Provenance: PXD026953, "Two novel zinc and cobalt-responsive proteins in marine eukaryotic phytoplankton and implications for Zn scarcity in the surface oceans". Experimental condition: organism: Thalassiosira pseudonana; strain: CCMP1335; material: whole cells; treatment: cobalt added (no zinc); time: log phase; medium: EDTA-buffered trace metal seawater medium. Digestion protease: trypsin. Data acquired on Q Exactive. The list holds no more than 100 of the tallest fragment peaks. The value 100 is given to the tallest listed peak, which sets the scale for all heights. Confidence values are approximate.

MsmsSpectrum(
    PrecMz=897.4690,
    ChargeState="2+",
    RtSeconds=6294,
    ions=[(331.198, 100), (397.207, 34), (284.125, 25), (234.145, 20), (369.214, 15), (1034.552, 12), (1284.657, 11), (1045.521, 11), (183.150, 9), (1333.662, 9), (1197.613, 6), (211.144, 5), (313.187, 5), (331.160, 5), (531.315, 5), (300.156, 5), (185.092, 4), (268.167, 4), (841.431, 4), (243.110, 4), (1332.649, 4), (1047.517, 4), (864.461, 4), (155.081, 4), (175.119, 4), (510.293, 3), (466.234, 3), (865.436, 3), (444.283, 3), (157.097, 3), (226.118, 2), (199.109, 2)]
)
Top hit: LPGELSYGLDFASIPSK, probability 99%
Share of listed intensity explained: 87%; Backbone bonds with an ion: 11 of 16; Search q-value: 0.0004
Peaks accounted for:
internal-PG: 155.08
internal-PS-CO: 157.10
a2: 183.15
internal-PS: 185.09
b2: 211.14
y2: 234.15
b3: 268.17
internal-PGE: 284.13
internal-GEL: 300.16
y3-H2O: 313.19
y3: 331.20
a4: 369.21
b4: 397.21
y4: 444.28
b5: 510.29
y5: 531.32
y10: 1034.55
b10: 1045.52
y11: 1197.61
y12: 1284.66
b13-H2O: 1332.65